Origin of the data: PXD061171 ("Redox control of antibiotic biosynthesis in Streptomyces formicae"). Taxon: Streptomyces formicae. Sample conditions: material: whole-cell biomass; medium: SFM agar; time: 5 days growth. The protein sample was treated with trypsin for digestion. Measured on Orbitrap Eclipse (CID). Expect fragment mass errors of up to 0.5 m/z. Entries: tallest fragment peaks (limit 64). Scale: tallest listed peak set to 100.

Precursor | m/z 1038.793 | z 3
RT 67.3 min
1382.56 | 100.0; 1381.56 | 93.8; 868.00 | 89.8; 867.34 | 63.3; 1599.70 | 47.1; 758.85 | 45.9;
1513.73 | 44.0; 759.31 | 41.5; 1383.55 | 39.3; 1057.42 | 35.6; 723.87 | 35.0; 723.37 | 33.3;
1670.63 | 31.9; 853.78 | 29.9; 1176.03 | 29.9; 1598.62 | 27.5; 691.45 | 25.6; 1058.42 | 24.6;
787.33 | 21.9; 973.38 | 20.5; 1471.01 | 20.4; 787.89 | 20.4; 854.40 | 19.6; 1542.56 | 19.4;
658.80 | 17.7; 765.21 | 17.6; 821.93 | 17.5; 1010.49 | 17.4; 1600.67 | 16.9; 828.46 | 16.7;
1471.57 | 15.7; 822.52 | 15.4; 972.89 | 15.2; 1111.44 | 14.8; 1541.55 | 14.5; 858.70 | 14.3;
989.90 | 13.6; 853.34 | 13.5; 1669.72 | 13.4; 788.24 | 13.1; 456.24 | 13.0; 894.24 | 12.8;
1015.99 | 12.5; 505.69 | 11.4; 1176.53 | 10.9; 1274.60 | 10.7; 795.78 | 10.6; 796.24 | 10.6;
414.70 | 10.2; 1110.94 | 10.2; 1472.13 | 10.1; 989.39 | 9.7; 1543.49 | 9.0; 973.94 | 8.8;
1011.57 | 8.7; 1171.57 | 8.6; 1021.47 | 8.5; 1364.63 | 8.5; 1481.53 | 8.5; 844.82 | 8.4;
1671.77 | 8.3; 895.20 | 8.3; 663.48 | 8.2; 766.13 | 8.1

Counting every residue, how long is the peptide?
23 amino acid residues.

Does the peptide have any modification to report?
Yes, record a TMTpro tag on the N-terminus, carbamidomethylation on C8, carbamidomethylation on C13 and carbamidomethylation on C19.

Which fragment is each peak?
765.21 -> y(5), 894.24 -> y(6) +E, 1057.42 -> y(7) +Y, 1381.56 -> y(10) +PNI, 1541.55 -> y(11) +C(+57.02), 1598.62 -> y(12) +G, 1669.72 -> y(13) +A, 828.46 -> b(5), 414.70 -> b(5)++, 658.80 -> b(9)++, 723.37 -> b(10)++ +E, 758.85 -> b(11)++ +A, 787.33 -> b(12)++ +G, 867.34 -> b(13)++ +C(+57.02), 973.38 -> b(15)++ +PN, 1111.44 -> b(17)++ +IY, 1176.03 -> b(18)++ +E, 1471.01 -> b(22)++, 1364.63 -> y(10)-NH3, 1010.49 -> b(7)-H2O, 691.45 -> b(4) or y(10)++, 766.13 -> y(5) isotope, 895.20 -> y(6) isotope, 1011.57 -> b(7)-H2O isotope, 1058.42 -> y(7) isotope, 1382.56 -> y(10) isotope

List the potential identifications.
(+304.21)-SEGLHTVC(+57.02)QEAGC(+57.02)PNIYEC(+57.02)WEDR [99%]

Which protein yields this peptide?
Lipoyl synthase (lipA, A0A291Q653), residues 39 to 61.

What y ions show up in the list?
y5, y6, y7, y10, y11, y12 and y13.